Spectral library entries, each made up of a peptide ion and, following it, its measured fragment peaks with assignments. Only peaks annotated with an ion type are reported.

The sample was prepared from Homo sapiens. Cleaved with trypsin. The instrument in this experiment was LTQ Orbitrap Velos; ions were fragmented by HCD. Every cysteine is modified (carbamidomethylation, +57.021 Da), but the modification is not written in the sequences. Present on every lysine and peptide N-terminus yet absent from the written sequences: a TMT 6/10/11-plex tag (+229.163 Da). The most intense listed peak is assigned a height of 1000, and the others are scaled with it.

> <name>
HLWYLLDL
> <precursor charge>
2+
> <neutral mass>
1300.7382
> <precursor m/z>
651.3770
mass;rel_int;annotation
480.313;1000;b2
367.229;779;b1
136.076;627;Imm-Y
666.393;554;b3
159.092;443;Imm-W
230.170;406;whole tag
110.071;244;Imm-H
415.232;185;b4++
829.456;171;b4
801.461;146;a4
452.318;143;a2
339.234;137;a1
638.398;109;a3
247.129;85;y2
249.160;84;int. YL-CO
132.102;75;y1
229.118;51;y2-H2O
277.154;27;int. YL
//
Reliability: 98%

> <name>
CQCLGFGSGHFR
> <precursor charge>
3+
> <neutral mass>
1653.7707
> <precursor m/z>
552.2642
mass;rel_int;annotation
110.071;1000;Imm-H
230.170;654;whole tag
120.081;494;Imm-F
518.259;372;b2
390.201;312;b1
678.290;245;b3
660.321;227;y6
650.295;225;a3
175.119;215;y1
133.043;173;Imm-C(cam)
864.410;153;y8
490.264;101;a2
101.071;95;Imm-Q
848.395;82;b5
362.206;80;a1
339.141;74;int. GSGH
322.187;73;y2
603.300;63;y5
516.268;57;y4
158.092;54;y1-NH3
807.390;52;y7
282.119;47;int. SGH
//
Reliability: 99%